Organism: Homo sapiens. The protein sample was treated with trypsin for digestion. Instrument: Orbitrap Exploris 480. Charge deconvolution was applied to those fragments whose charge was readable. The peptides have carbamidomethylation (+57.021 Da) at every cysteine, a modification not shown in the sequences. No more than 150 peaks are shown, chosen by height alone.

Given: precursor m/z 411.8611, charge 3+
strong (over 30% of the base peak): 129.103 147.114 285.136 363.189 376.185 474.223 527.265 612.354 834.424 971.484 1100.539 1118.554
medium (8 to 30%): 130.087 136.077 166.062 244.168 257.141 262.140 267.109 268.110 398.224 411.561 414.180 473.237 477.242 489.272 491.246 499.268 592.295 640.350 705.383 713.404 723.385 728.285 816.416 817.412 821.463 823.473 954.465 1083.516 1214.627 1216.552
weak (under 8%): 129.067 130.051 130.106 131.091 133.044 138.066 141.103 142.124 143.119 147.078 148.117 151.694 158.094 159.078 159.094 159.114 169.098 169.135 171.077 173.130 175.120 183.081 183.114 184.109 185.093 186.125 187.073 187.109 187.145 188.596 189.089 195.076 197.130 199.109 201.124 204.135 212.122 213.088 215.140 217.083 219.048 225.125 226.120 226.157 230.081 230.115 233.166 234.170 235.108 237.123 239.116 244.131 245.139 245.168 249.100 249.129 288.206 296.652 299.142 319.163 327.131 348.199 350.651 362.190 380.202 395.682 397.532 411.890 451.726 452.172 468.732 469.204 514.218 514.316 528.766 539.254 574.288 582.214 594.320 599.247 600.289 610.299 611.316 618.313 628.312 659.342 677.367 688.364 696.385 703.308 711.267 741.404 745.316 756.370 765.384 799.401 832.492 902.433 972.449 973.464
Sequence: CK[Carbamyl]HFELGGDK
Estimated probability: 85%
Close rivals: something unlisted (prob. 15%)
Bonds covered: 8 of 9
Assignments: 147.114 (y(1)), 262.140 (y(2)), 319.163 (y(3)), 376.185 (y(4)), 188.596 (y(4) 2+), 489.272 (y(5)), 245.139 (y(5) 2+), 618.313 (y(6)), 765.384 (y(7)), 902.433 (y(8)), 451.726 (y(8) 2+), 469.204 (b(3)), 235.108 (b(3) 2+), 745.316 (b(5)), 972.449 (b(8)), 129.103 (y(1)-H2O), 130.087 (y(1)-NH3), 244.131 (y(2)-H2O), 528.766 (y(9)-NH3 2+), 452.172 (b(3)-NH3), 599.247 (b(4)-NH3), 728.285 (b(5)-NH3), 133.044 (a(1)), 130.106 (y(1)-H2O 13C), 131.091 (y(1)-NH3 13C), 148.117 (y(1) 13C)